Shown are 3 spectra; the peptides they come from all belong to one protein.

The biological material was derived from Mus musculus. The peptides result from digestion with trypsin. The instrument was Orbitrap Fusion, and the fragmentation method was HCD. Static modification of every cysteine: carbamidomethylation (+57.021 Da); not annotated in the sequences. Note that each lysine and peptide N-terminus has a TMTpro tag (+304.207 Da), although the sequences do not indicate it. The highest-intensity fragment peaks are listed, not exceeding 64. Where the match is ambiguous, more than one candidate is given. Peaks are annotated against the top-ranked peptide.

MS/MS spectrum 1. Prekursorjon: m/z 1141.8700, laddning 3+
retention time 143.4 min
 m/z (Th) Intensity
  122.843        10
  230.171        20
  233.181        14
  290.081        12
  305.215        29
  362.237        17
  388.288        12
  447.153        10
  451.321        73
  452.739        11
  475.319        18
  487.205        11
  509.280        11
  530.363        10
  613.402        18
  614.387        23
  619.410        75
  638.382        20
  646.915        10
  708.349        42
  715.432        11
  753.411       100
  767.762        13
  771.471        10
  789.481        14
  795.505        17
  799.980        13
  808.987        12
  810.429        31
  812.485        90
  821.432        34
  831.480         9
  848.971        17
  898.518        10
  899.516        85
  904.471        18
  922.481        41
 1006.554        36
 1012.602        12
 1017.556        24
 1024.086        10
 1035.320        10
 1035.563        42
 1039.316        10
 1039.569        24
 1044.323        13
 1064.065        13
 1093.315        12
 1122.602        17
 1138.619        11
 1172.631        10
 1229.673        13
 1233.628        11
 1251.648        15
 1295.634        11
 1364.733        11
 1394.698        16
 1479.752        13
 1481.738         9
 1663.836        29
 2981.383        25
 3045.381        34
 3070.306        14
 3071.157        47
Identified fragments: 451.321 is y1+ +K; 614.387 is y2+ +Y; 715.432 is y3+ +T; 812.485 is y4+ +P; 899.516 is y5+ +S; 1012.602 is y6+ +I; 1172.631 is y7+ +C; 708.349 is b4+; 821.432 is b5+ +I; 922.481 is b6+ +T; 1035.563 is b7+ +I; 1122.602 is b8+ +S; 1251.648 is b9+ +E; 1364.733 is b10+ +L; 1479.752 is b11+ +D; 904.471 is b6-H2O+; 1017.556 is b7-H2O+; 1233.628 is b9-H2O+; 305.215 is tag ion
Plausible peptides: {"SNSDITISELDVDS[Phospho]FDECISPTYK": "very high, 99%"}

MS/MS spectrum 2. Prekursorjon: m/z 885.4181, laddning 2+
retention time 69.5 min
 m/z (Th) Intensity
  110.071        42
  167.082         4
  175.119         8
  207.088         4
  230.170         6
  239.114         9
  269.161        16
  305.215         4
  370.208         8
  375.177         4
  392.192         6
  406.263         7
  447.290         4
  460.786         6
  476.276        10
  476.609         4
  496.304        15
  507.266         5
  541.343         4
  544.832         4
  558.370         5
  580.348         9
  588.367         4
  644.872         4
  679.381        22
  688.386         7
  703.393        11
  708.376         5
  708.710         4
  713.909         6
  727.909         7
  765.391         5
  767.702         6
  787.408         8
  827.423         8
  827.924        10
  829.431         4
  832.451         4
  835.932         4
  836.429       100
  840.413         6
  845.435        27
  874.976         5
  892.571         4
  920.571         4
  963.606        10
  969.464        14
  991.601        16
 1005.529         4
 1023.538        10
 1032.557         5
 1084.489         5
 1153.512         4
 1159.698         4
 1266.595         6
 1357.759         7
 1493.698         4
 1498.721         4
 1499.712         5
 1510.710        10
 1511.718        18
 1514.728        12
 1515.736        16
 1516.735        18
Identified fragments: 175.119 is y1+ +R; 840.413 is y7+; 969.464 is y8+ +E; 1084.489 is y9+ +D; 406.263 is b1+ +T; 1153.512 is y10-H3PO4+; 1266.595 is y11-H3PO4+; 588.367 is b3-H3PO4+; 703.393 is b4-H3PO4+; 1032.557 is b7-H3PO4+; 836.429 is prec-H3PO4++; 305.215 is tag ion
Plausible peptides: {"TLS[Phospho]DESIYSSQR": "very high, 99%"}

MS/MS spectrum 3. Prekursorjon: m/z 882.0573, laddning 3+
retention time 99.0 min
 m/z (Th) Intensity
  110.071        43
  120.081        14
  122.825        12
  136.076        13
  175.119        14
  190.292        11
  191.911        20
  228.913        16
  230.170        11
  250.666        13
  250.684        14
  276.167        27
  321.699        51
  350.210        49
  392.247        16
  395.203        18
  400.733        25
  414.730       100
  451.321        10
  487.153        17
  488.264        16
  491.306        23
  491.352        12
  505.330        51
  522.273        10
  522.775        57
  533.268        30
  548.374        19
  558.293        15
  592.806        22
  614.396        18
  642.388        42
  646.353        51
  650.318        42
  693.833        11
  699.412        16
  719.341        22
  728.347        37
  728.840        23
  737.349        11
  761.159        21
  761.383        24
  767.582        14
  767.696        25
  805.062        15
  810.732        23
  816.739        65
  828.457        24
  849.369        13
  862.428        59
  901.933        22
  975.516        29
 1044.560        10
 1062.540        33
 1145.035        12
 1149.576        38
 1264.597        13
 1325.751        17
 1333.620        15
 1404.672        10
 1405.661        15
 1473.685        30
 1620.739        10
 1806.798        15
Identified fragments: 175.119 is y1+ +R; 276.167 is y2+ +T; 533.268 is y4+ +QE; 646.353 is y5+ +I; 761.383 is y6+ +D; 862.428 is y7+ +T; 1062.540 is y9+ +SL; 1149.576 is y10+ +S; 1264.597 is y11+ +D; 392.247 is b1+ +S; 505.330 is b2+ +L; 642.388 is b3+ +H; 321.699 is b3++; 699.412 is b4+ +G; 350.210 is b4++; 828.457 is b5+ +E; 414.730 is b5++; 975.516 is b6+ +F; 488.264 is b6++; 1333.620 is y12-H3PO4+; 1404.672 is y13-H3PO4+; 522.775 is b7-H3PO4++; 558.293 is b8-H3PO4++; 614.396 is a3+; 110.071 is Imm-H; 120.081 is Imm-F
Plausible peptides: {"SLHGEFS[Phospho]AS[Phospho]DSSLTDIQETR": "very high, 99%"}

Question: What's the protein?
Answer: Signal-induced proliferation-associated 1-like protein 1 (Sipa1l1, Q8C0T5).